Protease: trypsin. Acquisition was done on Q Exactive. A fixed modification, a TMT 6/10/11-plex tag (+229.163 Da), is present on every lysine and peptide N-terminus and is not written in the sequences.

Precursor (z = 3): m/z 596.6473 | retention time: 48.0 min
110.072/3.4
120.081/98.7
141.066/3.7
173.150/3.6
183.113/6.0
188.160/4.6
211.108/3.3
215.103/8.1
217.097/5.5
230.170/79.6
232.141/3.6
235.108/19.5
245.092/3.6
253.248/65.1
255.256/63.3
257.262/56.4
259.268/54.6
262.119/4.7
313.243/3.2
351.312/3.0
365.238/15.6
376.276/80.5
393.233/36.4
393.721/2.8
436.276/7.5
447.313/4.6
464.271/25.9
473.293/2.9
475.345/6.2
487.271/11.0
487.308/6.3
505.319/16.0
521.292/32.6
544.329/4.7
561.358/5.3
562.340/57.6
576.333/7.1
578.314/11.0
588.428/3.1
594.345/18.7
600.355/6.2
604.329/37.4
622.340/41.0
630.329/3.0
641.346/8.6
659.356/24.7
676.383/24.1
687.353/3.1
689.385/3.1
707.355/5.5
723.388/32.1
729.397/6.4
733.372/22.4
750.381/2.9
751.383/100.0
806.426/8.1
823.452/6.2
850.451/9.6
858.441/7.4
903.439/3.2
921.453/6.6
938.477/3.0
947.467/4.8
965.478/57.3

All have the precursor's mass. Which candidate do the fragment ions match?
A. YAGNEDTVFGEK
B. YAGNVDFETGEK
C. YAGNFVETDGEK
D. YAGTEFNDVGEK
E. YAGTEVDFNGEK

E, i.e. YAGTEVDFNGEK.

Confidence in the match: 99%
Peak assignments:
120.08  Imm-F
215.10  internal-VD
230.17  intact tag
262.12  internal-FN
365.24  a1+
376.28  y1+
393.23  b1+
436.28  a2+
464.27  b2+
487.31  y2-H2O+
505.32  y2+
521.29  b3+
544.33  y3-H2O+
562.34  y3+
594.35  a4+
604.33  b4-H2O+
622.34  b4+
659.36  y4-NH3+
676.38  y4+
723.39  a5+
733.37  b5-H2O+
751.38  b5+
806.43  y5-NH3+
823.45  y5+
850.45  b6+
921.45  y6-NH3+
938.48  y6+
947.47  b7-H2O+
965.48  b7+